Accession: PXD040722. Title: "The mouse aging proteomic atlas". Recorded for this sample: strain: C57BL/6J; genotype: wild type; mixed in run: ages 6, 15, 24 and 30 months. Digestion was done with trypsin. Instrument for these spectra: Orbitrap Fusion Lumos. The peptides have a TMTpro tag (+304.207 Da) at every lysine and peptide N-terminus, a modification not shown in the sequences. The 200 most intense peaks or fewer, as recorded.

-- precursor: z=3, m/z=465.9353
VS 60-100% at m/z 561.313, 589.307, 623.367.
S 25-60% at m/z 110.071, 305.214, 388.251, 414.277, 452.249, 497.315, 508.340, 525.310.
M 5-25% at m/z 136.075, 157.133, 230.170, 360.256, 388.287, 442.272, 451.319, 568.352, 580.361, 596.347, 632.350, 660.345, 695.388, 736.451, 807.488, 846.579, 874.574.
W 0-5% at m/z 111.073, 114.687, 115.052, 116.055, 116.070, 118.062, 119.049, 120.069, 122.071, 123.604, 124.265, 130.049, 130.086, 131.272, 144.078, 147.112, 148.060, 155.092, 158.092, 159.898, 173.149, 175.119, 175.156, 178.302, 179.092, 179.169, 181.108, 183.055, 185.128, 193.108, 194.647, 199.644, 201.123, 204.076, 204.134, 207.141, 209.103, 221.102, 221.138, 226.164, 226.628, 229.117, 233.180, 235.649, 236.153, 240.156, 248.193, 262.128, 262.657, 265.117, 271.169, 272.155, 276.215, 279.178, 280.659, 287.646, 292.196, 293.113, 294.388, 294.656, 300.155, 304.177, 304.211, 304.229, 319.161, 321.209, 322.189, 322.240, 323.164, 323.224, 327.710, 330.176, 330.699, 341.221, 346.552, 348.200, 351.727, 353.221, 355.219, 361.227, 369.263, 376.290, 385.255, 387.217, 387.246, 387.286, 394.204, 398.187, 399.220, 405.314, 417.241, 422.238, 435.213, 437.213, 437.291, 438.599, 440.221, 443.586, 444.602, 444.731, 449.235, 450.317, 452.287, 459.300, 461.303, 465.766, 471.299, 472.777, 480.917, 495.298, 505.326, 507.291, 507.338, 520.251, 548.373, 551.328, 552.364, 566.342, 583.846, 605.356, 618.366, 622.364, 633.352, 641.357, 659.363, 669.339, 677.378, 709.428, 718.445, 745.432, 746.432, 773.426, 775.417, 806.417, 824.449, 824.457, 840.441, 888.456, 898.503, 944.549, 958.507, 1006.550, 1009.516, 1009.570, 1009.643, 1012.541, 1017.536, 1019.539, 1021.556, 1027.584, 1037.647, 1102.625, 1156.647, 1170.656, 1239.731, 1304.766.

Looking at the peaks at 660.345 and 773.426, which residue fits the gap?
A gap of 113.081 fits leucine or isoleucine (L/I), residue mass 113.084.

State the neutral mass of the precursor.
That works out to 1394.784 Da: (m/z − 1.00728) × 3.

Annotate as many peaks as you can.
y1 451.319
y1^2 226.164
y2 508.340
y3 623.367
y4 736.451
y5 807.488
y6 944.549
y6^2 472.777
b1 452.249
b2 589.307
b3 660.345
b4 773.426
b4^2 387.217
b5 888.456
b5^2 444.731
y3-18 605.356
y4-18 718.445
b2-64 525.310
b3-64 596.347
b4-64 709.428
b5-64 824.457
a2 561.313
a3 632.350
a4 745.432
precursor-64^3 444.602
int. AI-28 157.133
int. HA-28 181.108
int. AI 185.128
int. IN[Deamidated]-28 201.123
int. HA 209.103
int. IN[Deamidated] 229.117
int. AIN[Deamidated] 300.155
int. HAI 322.189
int. HAIN[Deamidated] 437.213
immonium H 110.071
whole tag 305.214
immonium H+i 111.073
a3+i 633.352
a4+i 746.432

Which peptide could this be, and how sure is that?
  M[Oxidation]HAIN[Deamidated]GK - 99%

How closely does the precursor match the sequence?
We calculate m/z 465.9352, so the error is +0.3 ppm.

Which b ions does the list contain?
b1, b2, b3, b4 and b5.

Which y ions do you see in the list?
y1, y2, y3, y4, y5 and y6.

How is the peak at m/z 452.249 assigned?
m/z: 452.249 | Ion: b1 | Description: the first residue (M), charge 1+